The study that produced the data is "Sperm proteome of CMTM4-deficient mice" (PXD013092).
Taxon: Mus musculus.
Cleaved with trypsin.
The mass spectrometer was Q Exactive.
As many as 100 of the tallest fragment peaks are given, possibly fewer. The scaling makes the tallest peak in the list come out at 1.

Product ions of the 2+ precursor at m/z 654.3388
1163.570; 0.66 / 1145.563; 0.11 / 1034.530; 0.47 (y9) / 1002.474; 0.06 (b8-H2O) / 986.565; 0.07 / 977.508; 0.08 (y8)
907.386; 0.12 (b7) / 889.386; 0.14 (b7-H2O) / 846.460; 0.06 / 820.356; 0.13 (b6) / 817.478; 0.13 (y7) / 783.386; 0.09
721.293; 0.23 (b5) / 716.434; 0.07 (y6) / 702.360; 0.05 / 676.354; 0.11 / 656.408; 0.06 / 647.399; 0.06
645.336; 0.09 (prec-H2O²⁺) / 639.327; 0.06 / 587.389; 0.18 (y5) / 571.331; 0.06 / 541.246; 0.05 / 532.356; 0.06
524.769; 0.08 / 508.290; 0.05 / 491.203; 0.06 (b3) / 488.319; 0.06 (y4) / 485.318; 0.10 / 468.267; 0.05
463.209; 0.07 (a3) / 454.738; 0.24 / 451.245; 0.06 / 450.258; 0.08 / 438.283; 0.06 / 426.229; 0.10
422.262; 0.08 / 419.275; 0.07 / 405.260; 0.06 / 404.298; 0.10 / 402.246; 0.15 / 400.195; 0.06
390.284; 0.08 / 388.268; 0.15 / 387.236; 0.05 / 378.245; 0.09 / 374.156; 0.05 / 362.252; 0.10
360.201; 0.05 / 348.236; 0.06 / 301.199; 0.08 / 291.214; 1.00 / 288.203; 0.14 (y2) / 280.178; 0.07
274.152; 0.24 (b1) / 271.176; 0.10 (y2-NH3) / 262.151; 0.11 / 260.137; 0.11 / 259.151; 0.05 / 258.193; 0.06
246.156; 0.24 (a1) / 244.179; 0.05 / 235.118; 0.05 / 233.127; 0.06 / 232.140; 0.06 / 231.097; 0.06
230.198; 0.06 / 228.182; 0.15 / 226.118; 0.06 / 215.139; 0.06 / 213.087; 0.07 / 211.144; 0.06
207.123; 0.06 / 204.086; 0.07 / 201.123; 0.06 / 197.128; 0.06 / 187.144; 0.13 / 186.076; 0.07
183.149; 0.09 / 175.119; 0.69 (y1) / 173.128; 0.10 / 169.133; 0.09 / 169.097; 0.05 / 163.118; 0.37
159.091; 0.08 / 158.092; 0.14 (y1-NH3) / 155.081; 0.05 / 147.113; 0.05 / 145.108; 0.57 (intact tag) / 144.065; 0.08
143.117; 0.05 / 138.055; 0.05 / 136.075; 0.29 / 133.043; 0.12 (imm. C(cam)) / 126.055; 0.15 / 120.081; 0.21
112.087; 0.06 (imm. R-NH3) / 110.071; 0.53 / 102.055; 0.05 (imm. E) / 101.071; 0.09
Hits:
#1 (+144.10)-EGC(+57.02)TEVSLLR	near certain
Bonds covered: 9 of 9 | Protein: Heterogeneous nuclear ribonucleoprotein U-like protein 2 (Hnrnpul2, Q00PI9) | Position in protein: 304-313 | Measured neutral mass: 1306.663 Da | Residues the ladder does not order: none